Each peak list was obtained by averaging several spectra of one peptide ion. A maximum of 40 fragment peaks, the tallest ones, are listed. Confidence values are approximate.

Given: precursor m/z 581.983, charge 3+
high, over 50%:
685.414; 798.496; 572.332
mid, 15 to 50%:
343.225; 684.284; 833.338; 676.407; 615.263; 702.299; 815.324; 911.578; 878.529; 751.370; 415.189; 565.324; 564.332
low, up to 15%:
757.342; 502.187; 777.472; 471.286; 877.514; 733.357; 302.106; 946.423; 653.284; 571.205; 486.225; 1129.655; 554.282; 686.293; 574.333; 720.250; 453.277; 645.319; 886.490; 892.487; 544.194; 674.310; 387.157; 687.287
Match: LDWAESMILITQPVK
Assignment confidence: 0.99
Could also be: none
Modifications: none | Chemical formula: C80H130N18O23S | Calculated monoisotopic mass: 1742.9277 Da | Share of listed intensity explained: 71% | Backbone bonds with an ion: 10 of 14
Assigned peaks: internal DW 302.106, y3 343.225, internal WAE 387.157, b3 415.189, y4-H2O 453.277, y4 471.286, b4 486.225, internal DWAE 502.187, y10^2+ 565.324, y5 572.332, b5 615.263, a6 674.310, b6-H2O 684.284, y6 685.414, b6 702.299, y7 798.496, b7-H2O 815.324, b7 833.338, y8 911.578, b8 946.423, y10 1129.655

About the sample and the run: Sample source (organism): Zea mays. The fragments were produced by CID.